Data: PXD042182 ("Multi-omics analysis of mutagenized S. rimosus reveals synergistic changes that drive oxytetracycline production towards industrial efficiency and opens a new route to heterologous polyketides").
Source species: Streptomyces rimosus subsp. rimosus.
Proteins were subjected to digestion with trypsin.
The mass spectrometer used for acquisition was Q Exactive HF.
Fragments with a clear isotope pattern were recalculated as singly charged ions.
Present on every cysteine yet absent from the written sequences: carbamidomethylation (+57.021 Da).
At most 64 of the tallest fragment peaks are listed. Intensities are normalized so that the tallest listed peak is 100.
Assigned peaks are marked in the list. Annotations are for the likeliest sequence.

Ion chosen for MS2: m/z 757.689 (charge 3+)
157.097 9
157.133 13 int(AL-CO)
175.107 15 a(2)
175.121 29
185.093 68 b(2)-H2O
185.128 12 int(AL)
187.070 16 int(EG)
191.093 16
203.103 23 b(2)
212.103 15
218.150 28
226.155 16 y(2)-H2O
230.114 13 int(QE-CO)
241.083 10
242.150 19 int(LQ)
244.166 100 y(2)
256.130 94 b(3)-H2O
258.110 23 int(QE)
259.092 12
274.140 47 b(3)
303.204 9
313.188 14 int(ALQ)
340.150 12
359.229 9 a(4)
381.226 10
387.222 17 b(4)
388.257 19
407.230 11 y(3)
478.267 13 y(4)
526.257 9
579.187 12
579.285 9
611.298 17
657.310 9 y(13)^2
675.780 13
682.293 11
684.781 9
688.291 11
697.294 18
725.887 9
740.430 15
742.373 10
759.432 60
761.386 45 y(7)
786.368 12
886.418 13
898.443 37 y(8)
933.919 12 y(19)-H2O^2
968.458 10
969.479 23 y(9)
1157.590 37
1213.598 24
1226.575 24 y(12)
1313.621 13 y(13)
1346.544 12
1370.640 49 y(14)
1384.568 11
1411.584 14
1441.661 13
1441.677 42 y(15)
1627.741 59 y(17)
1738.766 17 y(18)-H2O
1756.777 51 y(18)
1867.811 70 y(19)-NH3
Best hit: TTALQEGEAGSGAEAHGPEAYPK [near certain]
Mods: none; Formula: C96H147N27O37; Matched intensity: 65%; Bonds covered: 15 of 22; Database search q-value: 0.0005; Source protein: Demethylspheroidene O-methyltransferase (crtF1, A0ABY3YU44); Location: 118-140; Species: Streptomyces rimosus; Neutral mass: 2270.045 Da; Termini: one end was not made by the enzyme; Residues whose order the peaks leave open: G7-E8, G12-E14, G17-E19, P22-K23